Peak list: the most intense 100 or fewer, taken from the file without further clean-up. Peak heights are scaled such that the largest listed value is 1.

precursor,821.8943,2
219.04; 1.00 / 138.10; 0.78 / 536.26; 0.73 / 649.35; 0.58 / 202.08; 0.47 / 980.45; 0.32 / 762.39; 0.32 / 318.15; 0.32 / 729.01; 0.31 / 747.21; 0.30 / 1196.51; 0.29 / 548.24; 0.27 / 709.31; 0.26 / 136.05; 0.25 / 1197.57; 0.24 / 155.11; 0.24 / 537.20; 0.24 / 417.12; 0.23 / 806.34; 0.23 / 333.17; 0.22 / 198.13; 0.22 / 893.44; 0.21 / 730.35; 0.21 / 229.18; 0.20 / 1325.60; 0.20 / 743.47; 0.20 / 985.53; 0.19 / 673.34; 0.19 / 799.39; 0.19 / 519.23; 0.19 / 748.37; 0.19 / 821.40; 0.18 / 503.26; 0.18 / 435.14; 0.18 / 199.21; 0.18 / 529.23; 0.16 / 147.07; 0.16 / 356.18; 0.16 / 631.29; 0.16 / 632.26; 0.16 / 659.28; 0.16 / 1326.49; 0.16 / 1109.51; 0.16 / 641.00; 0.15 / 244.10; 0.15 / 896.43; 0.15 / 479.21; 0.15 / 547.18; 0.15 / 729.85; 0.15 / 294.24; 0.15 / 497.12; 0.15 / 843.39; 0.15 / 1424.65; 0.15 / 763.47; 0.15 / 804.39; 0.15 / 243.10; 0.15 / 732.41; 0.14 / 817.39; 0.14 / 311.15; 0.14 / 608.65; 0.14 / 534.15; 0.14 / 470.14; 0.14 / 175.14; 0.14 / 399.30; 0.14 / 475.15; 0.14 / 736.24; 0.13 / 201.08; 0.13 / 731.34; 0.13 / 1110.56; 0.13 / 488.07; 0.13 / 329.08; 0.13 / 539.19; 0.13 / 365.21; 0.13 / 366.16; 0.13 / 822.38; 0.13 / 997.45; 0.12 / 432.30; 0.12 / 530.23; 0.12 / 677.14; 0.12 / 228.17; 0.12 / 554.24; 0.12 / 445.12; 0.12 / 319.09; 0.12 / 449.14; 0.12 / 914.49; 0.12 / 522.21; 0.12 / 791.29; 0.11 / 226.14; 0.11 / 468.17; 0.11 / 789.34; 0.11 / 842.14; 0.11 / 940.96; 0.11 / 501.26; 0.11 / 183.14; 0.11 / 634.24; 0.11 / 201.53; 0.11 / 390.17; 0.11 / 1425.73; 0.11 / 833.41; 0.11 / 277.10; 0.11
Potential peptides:
* AM(+15.99)VESESMLLGNAFK, 99%
Mods: oxidation on M2
Elemental formula: C70H115N17O24S2
Monoisotopic mass: 1641.7742 Da
Residues the ladder does not order: A1-M2
Peak annotations: 147.07 [y(1)], 201.08 [b(2)-H2O], 219.04 [b(2)], 277.10 [y(2)-NH3], 294.24 [y(2)], 318.15 [b(3)], 365.21 [y(3)], 479.21 [y(4)], 519.23 [y(5)-NH3], 534.15 [b(5)], 536.26 [y(5)], 537.20 [y(5) isotope], 631.29 [y(6)-H2O], 649.35 [y(6)], 762.39 [y(7)], 763.47 [y(7) isotope], 893.44 [y(8)], 980.45 [y(9)], 1109.51 [y(10)], 1110.56 [y(10) isotope], 1196.51 [y(11)], 1197.57 [y(11) isotope], 1325.60 [y(12)], 1326.49 [y(12) isotope], 1424.65 [y(13)], 1425.73 [y(13) isotope]

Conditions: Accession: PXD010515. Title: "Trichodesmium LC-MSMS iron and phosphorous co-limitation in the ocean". Sample origin: Trichodesmium erythraeum IMS101. Sample details: strain: IMS101. The proteins underwent trypsin digestion. MS/MS acquired on Orbitrap Fusion. Fragment masses are of low resolution, good to about 0.5 m/z.